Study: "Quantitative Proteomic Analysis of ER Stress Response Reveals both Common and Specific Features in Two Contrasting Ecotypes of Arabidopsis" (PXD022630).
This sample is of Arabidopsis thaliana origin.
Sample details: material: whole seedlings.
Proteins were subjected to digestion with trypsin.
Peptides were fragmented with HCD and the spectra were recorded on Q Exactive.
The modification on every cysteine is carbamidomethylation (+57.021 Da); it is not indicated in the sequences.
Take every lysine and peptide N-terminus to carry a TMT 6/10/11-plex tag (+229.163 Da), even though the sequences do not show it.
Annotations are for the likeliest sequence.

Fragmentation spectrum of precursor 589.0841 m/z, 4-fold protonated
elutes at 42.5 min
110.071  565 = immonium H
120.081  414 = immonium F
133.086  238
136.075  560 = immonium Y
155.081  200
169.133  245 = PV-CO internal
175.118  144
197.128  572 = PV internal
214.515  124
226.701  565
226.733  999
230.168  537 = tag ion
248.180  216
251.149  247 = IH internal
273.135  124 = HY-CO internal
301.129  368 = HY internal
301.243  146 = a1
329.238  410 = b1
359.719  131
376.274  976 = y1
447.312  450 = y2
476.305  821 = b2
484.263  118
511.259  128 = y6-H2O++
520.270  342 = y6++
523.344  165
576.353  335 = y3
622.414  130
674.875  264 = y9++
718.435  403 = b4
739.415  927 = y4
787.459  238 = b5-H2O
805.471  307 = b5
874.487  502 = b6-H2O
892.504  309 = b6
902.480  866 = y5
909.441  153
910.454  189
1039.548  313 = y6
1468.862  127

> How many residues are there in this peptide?
Its length is 16 residues.

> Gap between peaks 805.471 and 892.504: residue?
The distance between the peaks is 87.033, which fits the residue mass of serine (S), 87.032.

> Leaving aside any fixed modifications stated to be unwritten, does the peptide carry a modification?
No, none to report.

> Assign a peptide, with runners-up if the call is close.
VFLESSLPVIHYYEAK
Reliability: 99%